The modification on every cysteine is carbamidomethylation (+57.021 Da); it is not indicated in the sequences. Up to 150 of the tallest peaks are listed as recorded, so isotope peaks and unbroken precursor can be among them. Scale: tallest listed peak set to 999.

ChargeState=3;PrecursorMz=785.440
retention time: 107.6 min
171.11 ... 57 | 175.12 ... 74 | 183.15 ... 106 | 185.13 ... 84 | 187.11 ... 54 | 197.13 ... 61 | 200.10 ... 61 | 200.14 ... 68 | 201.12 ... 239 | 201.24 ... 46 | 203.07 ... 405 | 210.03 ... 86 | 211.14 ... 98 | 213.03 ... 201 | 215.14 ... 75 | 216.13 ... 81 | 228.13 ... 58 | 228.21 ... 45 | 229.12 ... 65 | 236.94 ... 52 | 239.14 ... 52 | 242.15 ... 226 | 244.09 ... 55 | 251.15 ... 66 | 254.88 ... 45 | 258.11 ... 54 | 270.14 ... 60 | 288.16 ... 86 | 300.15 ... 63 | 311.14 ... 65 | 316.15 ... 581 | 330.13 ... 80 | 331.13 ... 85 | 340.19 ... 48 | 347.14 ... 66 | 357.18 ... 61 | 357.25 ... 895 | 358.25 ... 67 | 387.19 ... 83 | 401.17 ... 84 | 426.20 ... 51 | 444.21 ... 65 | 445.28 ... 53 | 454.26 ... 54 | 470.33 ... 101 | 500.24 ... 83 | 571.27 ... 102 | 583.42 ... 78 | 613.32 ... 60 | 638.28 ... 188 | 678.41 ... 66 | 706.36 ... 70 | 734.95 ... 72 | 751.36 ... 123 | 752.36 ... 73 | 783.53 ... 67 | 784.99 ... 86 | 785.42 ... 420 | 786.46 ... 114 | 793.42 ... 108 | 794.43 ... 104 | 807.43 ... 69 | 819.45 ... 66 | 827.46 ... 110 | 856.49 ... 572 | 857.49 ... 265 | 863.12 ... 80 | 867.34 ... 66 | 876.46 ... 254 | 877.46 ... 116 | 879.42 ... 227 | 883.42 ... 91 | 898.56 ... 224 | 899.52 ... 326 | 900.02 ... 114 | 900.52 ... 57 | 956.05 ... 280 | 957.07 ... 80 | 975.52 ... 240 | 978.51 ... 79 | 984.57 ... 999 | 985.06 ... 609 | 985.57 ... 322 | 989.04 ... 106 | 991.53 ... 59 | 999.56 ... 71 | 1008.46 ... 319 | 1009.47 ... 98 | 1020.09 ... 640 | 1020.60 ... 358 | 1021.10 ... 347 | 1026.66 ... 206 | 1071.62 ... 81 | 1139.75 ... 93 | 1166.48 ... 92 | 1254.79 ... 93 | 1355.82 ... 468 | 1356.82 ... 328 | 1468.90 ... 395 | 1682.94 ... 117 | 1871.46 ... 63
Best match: SDIAGLDDVITDLKDTVILPIK - confident, 99%
Molecular formula: C105H180N24O36; Cleavages seen: 14 of 21; Protein's organism: Homo sapiens; Observed mass: 2353.298 Da; Stretches of unproven order: S1-D2, D7-V9, T11-D12, T16-V17, P20-K22
Assignments:
171.11 → internal-GL
183.15 → internal-LP-CO
185.13 → internal-IA
197.13 → internal-IT-H2O
201.12 → internal-TV
203.07 → b2
211.14 → internal-LP
215.14 → internal-IT
229.12 → internal-DI
242.15 → internal-IAG
288.16 → a3
300.15 → internal-DIA
316.15 → b3
330.13 → internal-DDV
357.18 → internal-DIAG
357.25 → y3
358.25 → y3+i
387.19 → b4
401.17 → internal-GLDD
426.20 → b5-H2O
444.21 → b5
470.33 → y4
583.42 → y5
678.41 → y12²⁺
734.95 → y13²⁺
783.53 → y7
898.56 → y8
899.52 → y16²⁺
900.02 → y16²⁺+i
900.52 → y16²⁺+2i
956.05 → y17²⁺
984.57 → y18²⁺
985.06 → y18²⁺+i
985.57 → y18²⁺+2i
1020.09 → y19²⁺
1020.60 → y19²⁺+i
1021.10 → y19²⁺+2i
1026.66 → y9
1139.75 → y10
1355.82 → y12
1356.82 → y12+i
1468.90 → y13

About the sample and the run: Sample organism: Homo sapiens. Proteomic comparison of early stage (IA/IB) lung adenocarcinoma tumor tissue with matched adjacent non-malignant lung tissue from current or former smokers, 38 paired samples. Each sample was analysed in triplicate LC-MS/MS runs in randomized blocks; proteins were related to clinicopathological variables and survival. Ions fragmented via HCD.